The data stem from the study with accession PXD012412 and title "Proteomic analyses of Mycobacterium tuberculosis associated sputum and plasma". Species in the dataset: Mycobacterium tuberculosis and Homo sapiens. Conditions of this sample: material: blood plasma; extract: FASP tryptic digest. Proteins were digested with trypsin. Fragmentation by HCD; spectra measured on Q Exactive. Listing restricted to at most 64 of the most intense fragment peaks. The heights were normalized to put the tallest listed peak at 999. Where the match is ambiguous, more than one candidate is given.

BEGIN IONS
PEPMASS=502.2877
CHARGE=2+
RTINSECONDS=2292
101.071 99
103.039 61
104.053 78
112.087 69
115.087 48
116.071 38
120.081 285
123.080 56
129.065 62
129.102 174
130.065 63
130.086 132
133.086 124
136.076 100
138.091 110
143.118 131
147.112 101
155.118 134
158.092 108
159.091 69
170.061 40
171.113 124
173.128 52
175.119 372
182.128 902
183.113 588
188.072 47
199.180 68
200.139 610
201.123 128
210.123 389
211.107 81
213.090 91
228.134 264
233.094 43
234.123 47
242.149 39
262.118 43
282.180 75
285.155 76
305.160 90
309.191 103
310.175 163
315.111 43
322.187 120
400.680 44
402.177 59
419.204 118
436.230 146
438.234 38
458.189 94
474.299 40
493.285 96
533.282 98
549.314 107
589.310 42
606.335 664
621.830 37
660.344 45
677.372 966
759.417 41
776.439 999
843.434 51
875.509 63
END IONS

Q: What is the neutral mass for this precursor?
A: A neutral mass of 1002.561 Da follows from (m/z − 1.00728) × 2.

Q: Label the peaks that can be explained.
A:
a1	101.071
imm. R-NH3	112.087
imm. F	120.081
internal AG	129.065
internal VA-CO	143.118
y1-NH3	158.092
internal VA	171.113
y1	175.119
a2	200.139
b2-H2O	210.123
b2-NH3	211.107
b2	228.134
internal NF-CO	234.123
internal AGL	242.149
internal NF	262.118
internal GLN	285.155
y2-NH3	305.160
b3-H2O	309.191
b3-NH3	310.175
y2	322.187
y3-NH3	419.204
y3	436.230
b5-NH3	438.234
precursor-H2O(2+)	493.285
y4	549.314
y5-NH3	589.310
y5	606.335
y6-NH3	660.344
y6	677.372
y7-NH3	759.417
y7	776.439
y8	875.509

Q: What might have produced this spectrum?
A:
- QVVAGLNFR (very strong)